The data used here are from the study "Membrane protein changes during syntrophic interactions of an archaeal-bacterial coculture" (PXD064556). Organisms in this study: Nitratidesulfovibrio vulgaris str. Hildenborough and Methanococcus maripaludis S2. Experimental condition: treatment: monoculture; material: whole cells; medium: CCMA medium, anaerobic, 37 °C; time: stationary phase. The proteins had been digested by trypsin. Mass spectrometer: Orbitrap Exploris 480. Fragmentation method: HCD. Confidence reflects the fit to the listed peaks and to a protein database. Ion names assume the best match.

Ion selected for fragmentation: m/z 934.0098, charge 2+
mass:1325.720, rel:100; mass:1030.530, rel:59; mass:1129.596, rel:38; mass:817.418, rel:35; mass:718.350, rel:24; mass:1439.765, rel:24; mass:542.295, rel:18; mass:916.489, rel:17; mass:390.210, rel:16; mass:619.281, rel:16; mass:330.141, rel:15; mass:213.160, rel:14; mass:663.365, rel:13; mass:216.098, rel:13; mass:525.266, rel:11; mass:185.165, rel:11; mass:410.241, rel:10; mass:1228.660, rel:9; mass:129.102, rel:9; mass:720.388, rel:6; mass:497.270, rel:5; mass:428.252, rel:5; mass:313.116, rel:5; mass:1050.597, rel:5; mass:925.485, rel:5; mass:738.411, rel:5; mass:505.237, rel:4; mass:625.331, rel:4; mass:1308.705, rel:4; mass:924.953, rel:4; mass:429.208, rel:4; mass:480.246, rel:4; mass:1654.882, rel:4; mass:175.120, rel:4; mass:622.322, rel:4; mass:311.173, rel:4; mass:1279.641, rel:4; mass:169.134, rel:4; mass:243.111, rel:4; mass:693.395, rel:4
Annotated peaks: 1325.720 is y13; 1030.530 is y10; 1129.596 is y11; 817.418 is y8; 718.350 is y7; 1439.765 is y14; 542.295 is b5; 916.489 is y9; 390.210 is y4; 619.281 is y6; 330.141 is SQN internal; 213.160 is b2; 663.365 is y13 2+; 216.098 is SQ internal; 525.266 is b5-NH3; 185.165 is a2; 410.241 is b4-H2O; 1228.660 is y12; 720.388 is y14 2+; 428.252 is b4; 1050.597 is b10; 925.485 is precursor-NH3 2+; 738.411 is b7; 505.237 is y5; 1308.705 is y13-NH3; 429.208 is VSQN internal; 175.120 is y1; 622.322 is b6-NH3; 311.173 is NPV internal; 243.111 is QN internal
First choice: IVSQNPVVNVVVNDGSAR
P(correct): 0.99
Chemical formula: C79H135N25O27; Error: +4.9 ppm; Explained intensity: 91%; Bonds covered: 13 of 17; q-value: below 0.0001; Protein: Replication factor A1 (MMP0122, Q6M0Z6); Position in protein: 59-76; Species: Methanococcus maripaludis; Measured neutral mass: 1866.005 Da; Order not fixed by the main ion series: I1-V2, S3-Q4, G15-A17